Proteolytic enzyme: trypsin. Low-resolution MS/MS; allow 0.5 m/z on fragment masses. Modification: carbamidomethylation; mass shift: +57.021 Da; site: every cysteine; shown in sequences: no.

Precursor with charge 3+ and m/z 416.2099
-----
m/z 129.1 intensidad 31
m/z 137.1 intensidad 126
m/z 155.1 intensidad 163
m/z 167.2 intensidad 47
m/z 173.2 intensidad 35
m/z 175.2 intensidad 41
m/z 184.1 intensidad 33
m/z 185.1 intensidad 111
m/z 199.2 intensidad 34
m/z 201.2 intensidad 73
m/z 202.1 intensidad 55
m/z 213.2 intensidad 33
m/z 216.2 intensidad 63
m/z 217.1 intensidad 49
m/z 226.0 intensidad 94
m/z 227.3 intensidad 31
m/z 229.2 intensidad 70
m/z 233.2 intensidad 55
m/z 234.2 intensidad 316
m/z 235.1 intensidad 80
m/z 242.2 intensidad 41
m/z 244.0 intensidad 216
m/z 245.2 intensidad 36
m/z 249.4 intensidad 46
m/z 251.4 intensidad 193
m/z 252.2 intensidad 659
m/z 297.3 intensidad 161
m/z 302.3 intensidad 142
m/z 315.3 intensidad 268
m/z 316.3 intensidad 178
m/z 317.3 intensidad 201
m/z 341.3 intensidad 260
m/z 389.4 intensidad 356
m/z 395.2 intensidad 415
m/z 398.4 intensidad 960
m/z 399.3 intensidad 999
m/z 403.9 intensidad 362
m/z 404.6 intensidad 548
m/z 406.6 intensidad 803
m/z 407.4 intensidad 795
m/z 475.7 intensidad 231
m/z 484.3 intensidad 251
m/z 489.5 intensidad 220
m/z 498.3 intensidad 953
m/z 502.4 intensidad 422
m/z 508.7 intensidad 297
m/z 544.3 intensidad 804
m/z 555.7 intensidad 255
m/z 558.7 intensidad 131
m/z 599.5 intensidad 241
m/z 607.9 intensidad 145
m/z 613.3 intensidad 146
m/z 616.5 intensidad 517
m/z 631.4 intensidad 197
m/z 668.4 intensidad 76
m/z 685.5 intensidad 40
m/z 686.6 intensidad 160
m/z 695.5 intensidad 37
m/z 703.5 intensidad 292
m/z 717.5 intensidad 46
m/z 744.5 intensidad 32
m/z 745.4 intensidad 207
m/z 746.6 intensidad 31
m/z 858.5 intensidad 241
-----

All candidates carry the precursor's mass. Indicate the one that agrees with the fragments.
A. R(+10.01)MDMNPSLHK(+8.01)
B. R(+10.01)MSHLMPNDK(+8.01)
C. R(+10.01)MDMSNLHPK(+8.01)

(C)
Matched b and y fragment ions: 4 for A, 3 for B and 14 for C.

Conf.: 0.99
Fragment assignments:
ion	m/z
y1	155.1
y2-H2O	234.2
y2	252.2
y8+++	317.3
y3	389.4
y8++	475.7
b8-H2O++	489.5
b8++	498.3
y4	502.4
b4	544.3
y5-NH3	599.5
b5-H2O	613.3
y5	616.5
b5	631.4
y6-H2O	685.5
y6	703.5
b6	745.4
b6 isotope	746.6
b7	858.5